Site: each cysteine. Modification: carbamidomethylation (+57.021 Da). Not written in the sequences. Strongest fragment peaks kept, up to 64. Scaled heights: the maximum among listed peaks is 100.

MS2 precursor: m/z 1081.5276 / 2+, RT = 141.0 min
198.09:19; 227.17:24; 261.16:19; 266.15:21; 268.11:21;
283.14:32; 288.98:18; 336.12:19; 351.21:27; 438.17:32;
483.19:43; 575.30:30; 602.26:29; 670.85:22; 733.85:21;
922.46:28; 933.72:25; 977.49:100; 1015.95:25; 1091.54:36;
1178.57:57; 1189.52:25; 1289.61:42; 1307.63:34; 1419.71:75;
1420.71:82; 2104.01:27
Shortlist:
1. FYGDFILQSNPASFEEAVK | 0.90
Mods: none
Theoretical neutral mass: 2161.0368 Da
Error: +1.8 ppm
Explained intensity: 60%
Bond coverage: 6 of 18
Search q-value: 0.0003
Neutral mass: 2161.041 Da
Matched peaks: IL internal (227.17) | FI internal (261.16) | a2 (283.14) | YGD internal (336.12) | b4 (483.19) | y5 (575.30) | y9 (977.49) | y10 (1091.54) | y11 (1178.57) | y12-NH3 (1289.61) | y13 (1419.71) | y13 M+1 (1420.71)

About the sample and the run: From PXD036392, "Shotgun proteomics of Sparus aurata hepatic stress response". Species sampled: Sparus aurata. The digestion used trypsin. Instrument: Q Exactive.